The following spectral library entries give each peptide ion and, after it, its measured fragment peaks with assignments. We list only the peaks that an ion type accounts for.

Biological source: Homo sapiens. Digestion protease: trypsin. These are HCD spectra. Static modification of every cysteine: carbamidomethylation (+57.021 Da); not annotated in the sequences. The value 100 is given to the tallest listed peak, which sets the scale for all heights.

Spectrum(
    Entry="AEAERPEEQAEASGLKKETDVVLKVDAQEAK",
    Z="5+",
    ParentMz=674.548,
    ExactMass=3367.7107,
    peaks=[
    (129.102,61,"y1-H2O"),
    (130.086,9,"y1-NH3"),
    (147.113,22,"y1"),
    (173.092,100,"a2"),
    (201.087,78,"b2"),
    (218.149,32,"y2"),
    (357.188,9,"internal-AER"),
    (444.741,14,"y8²⁺"),
    (501.284,11,"y9²⁺"),
    (520.734,15,"b9²⁺"),
    (546.286,17,"y5"),
    (550.819,7,"y10²⁺"),
    (600.350,13,"y11²⁺"),
    (661.314,25,"y6"),
    (753.418,9,"y21³⁺"),
    (760.382,50,"y7"),
    (777.089,8,"y22³⁺"),
    (836.961,12,"y15²⁺")
]
)
Certainty: high

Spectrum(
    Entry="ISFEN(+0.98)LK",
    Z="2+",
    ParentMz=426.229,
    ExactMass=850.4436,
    peaks=[
    (120.081,7,"F immonium"),
    (129.103,6,"y1-H2O"),
    (130.087,1,"y1-NH3"),
    (147.113,3,"y1"),
    (173.129,21,"a2"),
    (201.124,24,"b2"),
    (260.198,20,"y2"),
    (375.224,3,"y3"),
    (392.145,6,"internal-FEN(+0.98)"),
    (479.177,6,"internal-SFEN(+0.98)"),
    (504.271,7,"y4"),
    (592.263,3,"b5"),
    (651.337,59,"y5"),
    (720.362,5,"y6-H2O"),
    (738.369,100,"y6")
]
)
Certainty: high

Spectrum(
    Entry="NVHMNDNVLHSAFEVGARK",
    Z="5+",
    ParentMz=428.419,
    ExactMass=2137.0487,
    peaks=[
    (102.056,21,"E immonium"),
    (104.054,9,"M immonium"),
    (110.072,53,"H immonium"),
    (120.081,72,"F immonium"),
    (129.103,13,"y1-H2O"),
    (130.087,9,"y1-NH3"),
    (147.113,12,"y1"),
    (186.125,13,"a2"),
    (216.141,19,"y4²⁺"),
    (225.099,8,"internal-HS"),
    (230.078,5,"internal-ND"),
    (237.136,8,"internal-VH"),
    (251.150,12,"internal-LH"),
    (265.675,34,"y5²⁺"),
    (277.119,7,"internal-FE"),
    (285.168,6,"internal-GAR"),
    (321.191,20,"y6-H2O²⁺"),
    (351.179,4,"b3"),
    (367.866,16,"y10³⁺"),
    (374.252,5,"y3"),
    (403.731,9,"y7²⁺"),
    (405.562,21,"y11³⁺"),
    (409.222,6,"internal-LHSA"),
    (414.249,5,"y4-NH3"),
    (431.274,100,"y4"),
    (438.583,7,"y12³⁺"),
    (482.767,11,"y9²⁺"),
    (530.343,34,"y5"),
    (542.289,10,"y10-H2O²⁺"),
    (551.298,19,"y10²⁺"),
    (607.837,5,"y11²⁺"),
    (608.339,6,"y11²⁺ 13C"),
    (659.384,11,"y6")
]
)
Certainty: high